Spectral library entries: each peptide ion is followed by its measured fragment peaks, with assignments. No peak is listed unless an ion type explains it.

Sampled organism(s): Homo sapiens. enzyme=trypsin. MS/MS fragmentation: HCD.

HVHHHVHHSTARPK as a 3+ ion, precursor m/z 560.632
-----
110.07 (999) (Imm-H)
209.14 (284) (a2)
237.13 (274) (b2)
244.17 (18) (y2)
247.13 (39) (internal HH-CO)
275.13 (245) (internal HH)
356.18 (48) (b3-H2O)
389.72 (22) (y7-H2O++)
398.72 (45) (y7++)
412.18 (21) (internal HHH)
467.26 (38) (y8++)
511.25 (47) (b4)
585.32 (40) (y10++)
648.31 (30) (b5)
659.38 (156) (y6)
713.37 (31) (y12-H2O++)
722.38 (256) (y12++)
747.38 (80) (b6)
771.91 (43) (y13++)
796.44 (121) (y7)
884.44 (36) (b7)
933.50 (73) (y8)
1032.57 (29) (y9)
1169.63 (33) (y10)
-----
Match confidence: confident, 99%

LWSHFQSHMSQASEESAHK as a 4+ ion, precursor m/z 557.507
-----
159.09 (225) (Imm-W)
189.09 (69) (internal SE-CO)
197.10 (117) (internal SH-CO)
199.07 (138) (internal SE-H2O)
209.10 (140) (internal AH)
216.10 (123) (internal QS)
217.08 (131) (internal SE)
225.10 (568) (internal SH)
266.16 (274) (y2-H2O)
272.18 (737) (a2)
277.14 (291) (y5-H2O++)
284.17 (522) (y2)
296.14 (164) (internal SAH)
300.17 (431) (b2)
341.66 (194) (y6-H2O++)
355.21 (228) (y3)
372.17 (111) (internal SHF)
394.18 (117) (y7++)
425.18 (173) (internal ESAH)
435.21 (135) (b7-NH3++)
442.24 (787) (y4)
457.21 (140) (b11+++)
457.54 (155) (b11+++ iso1)
500.22 (164) (internal SHFQ)
512.24 (262) (b8++)
524.27 (95) (b4)
553.28 (443) (y5-H2O)
571.29 (999) (y5)
577.76 (194) (b9++)
612.28 (232) (b10-H2O++)
614.27 (218) (y16+++)
621.28 (398) (b10++)
643.28 (291) (y17+++)
676.30 (342) (b11-H2O++)
676.81 (421) (b11-NH3++)
682.32 (420) (y6-H2O)
685.31 (612) (b11++)
700.32 (899) (y6)
705.31 (69) (y18+++)
705.65 (121) (y18+++ iso1)
712.31 (135) (b12-NH3++)
720.83 (359) (b12++)
755.33 (246) (b13-H2O++)
769.35 (185) (y7-H2O)
770.34 (118) (y7-NH3)
787.36 (892) (y7)
840.38 (144) (y8-H2O)
843.87 (126) (y15-NH3++)
852.38 (248) (y15++)
858.39 (619) (y8)
868.40 (312) (b7-H2O)
869.40 (475) (b7-NH3)
886.43 (161) (b7)
969.42 (67) (y9-NH3)
986.44 (150) (y9)
1023.48 (135) (b8)
1055.46 (96) (y10-H2O)
1073.49 (314) (y10)
1204.53 (127) (y11)
-----
Match confidence: confident, 99%

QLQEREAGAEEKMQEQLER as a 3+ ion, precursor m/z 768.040
-----
101.07 (422) (a1)
102.06 (376) (Imm-E)
104.05 (128) (Imm-M)
112.09 (148) (Imm-R-NH3)
158.09 (146) (y1-NH3)
175.12 (999) (y1)
214.16 (208) (a2)
224.14 (125) (b2-H2O)
242.15 (123) (b2)
258.11 (66) (internal EAG)
304.16 (76) (y2)
417.25 (64) (y3)
531.27 (69) (y8++)
545.30 (211) (y4)
547.76 (66) (b10-H2O++)
674.35 (301) (y5)
676.33 (73) (b12-H2O++)
742.36 (209) (b13-NH3++)
750.86 (67) (b13++)
762.36 (139) (prec-NH3+++)
784.40 (68) (b6)
785.38 (239) (y6-NH3)
802.41 (623) (y6)
933.45 (692) (y7)
983.49 (67) (b9)
1030.98 (70) (y17++)
1061.53 (164) (y8)
1095.52 (133) (b10-NH3)
1112.54 (212) (b10)
1224.56 (108) (b11-NH3)
1241.57 (182) (b11)
-----
Match confidence: confident, 99%

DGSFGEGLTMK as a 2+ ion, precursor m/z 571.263
-----
120.08 (443) (Imm-F)
129.10 (99) (y1-H2O)
130.09 (51) (y1-NH3)
145.06 (72) (a2)
147.11 (112) (y1)
159.08 (68) (internal GE-CO)
173.06 (225) (b2)
177.10 (14) (internal FG-CO)
187.07 (66) (internal GE)
205.10 (35) (internal FG)
207.11 (196) (internal SF-CO)
217.10 (14) (internal SF-H2O)
232.09 (124) (a3)
235.11 (45) (internal SF)
242.08 (193) (b3-H2O)
244.09 (31) (internal GEG)
260.09 (272) (b3)
260.14 (13) (y2-H2O)
272.16 (37) (internal GLT)
274.12 (42) (internal GSF-H2O)
278.15 (123) (y2)
292.13 (12) (internal GSF)
334.14 (24) (internal FGE)
361.19 (11) (y3-H2O)
379.20 (219) (y3)
389.14 (35) (b4-H2O)
441.72 (33) (y8++)
476.24 (37) (y9-H2O++)
492.28 (31) (y4)
531.29 (23) (y5-H2O)
549.31 (246) (y5)
660.33 (41) (y6-H2O)
678.35 (176) (y6)
717.36 (69) (y7-H2O)
735.37 (999) (y7)
864.43 (29) (y8-H2O)
882.44 (372) (y8)
969.47 (74) (y9)
-----
Match confidence: confident, 99%

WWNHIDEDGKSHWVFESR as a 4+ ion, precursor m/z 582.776
-----
110.07 (284) (Imm-H)
120.08 (205) (Imm-F)
159.09 (999) (Imm-W)
175.12 (158) (y1)
201.13 (132) (internal ID-CO)
225.10 (81) (internal SH)
229.12 (64) (internal ID)
252.11 (174) (internal NH)
262.15 (495) (y2)
345.17 (96) (a2)
391.20 (124) (y3)
438.19 (70) (internal WNH)
480.74 (90) (y7++)
524.26 (61) (y8++)
538.27 (687) (y4)
578.52 (72) (prec-NH3++++)
578.77 (89) (prec-NH3++++ iso1)
607.25 (92) (b4-NH3)
614.63 (180) (y15+++)
616.82 (314) (y10++)
637.34 (578) (y5)
641.29 (79) (b10++)
652.64 (124) (y16+++)
674.33 (142) (y11++)
714.67 (176) (y17+++)
729.85 (79) (y12-H2O++)
730.34 (97) (y12-NH3++)
738.86 (89) (y12++)
739.36 (144) (y12++ iso1)
744.82 (134) (b12-NH3++)
796.37 (389) (y13++)
823.42 (524) (y6)
835.36 (61) (b6-NH3)
852.91 (283) (y14++)
921.45 (83) (y15++)
960.47 (143) (y7)
1047.50 (169) (y8)
-----
Match confidence: confident, 99%

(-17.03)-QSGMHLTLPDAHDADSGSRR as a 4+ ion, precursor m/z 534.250
-----
110.07 (307) (Imm-H)
175.12 (255) (y1)
185.09 (224) (internal PD-CO)
187.14 (145) (internal LT-CO)
199.07 (75) (b2)
209.10 (100) (internal AH)
213.09 (147) (internal PD)
215.14 (69) (internal LT)
251.15 (74) (internal HL)
253.09 (61) (internal HD)
281.66 (999) (y5++)
334.16 (324) (y9+++)
357.83 (421) (y10+++)
360.66 (58) (b7-H2O++)
369.67 (85) (b7++)
374.69 (225) (y7++)
428.53 (556) (y12+++)
432.20 (470) (y8++)
439.16 (92) (internal DAHD)
492.22 (65) (y9-NH3++)
496.20 (151) (a5)
500.73 (266) (y9++)
524.19 (385) (b5)
529.75 (115) (prec-H2O++++)
530.00 (83) (prec-NH3++++)
536.25 (504) (y10++)
562.30 (133) (y5)
593.76 (361) (y11++)
609.28 (85) (a6)
633.78 (79) (y12-NH3++)
637.27 (265) (b6)
642.29 (737) (y12++)
720.31 (362) (b7-H2O)
738.32 (287) (b7)
786.84 (97) (b15++)
833.40 (233) (b8-H2O)
851.41 (222) (b8)
1063.49 (123) (b10)
1134.53 (56) (b11)
-----
Match confidence: confident, 99%